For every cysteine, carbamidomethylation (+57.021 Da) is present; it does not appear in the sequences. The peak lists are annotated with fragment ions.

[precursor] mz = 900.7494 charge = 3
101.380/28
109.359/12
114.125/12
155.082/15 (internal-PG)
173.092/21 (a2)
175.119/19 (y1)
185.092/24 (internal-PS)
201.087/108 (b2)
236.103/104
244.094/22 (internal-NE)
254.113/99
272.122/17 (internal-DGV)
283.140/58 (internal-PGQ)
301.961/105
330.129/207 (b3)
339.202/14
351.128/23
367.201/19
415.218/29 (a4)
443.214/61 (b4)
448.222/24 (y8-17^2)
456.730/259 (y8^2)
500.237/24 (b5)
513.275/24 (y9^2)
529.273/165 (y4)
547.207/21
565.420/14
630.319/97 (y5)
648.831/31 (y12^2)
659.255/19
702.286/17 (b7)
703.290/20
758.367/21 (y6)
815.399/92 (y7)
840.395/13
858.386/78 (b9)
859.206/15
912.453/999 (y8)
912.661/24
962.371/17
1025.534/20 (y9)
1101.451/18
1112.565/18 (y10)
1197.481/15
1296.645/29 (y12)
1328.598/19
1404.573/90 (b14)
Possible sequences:
#1 AEEIGSDGVNESTDPSSLPGQTPQER (confident)
Error: +3.9 ppm | Explained intensity: 81% | Bonds covered: 15 of 25 | Neutral mass: 2699.226 Da | Residues the ladder does not order: A1-E2, S6-D7, G8-V9, N10-D14, P15-S16, P23-E25

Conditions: The sample is from Arabidopsis thaliana. Digestion protease: trypsin. Acquisition: HCD on Q Exactive HF.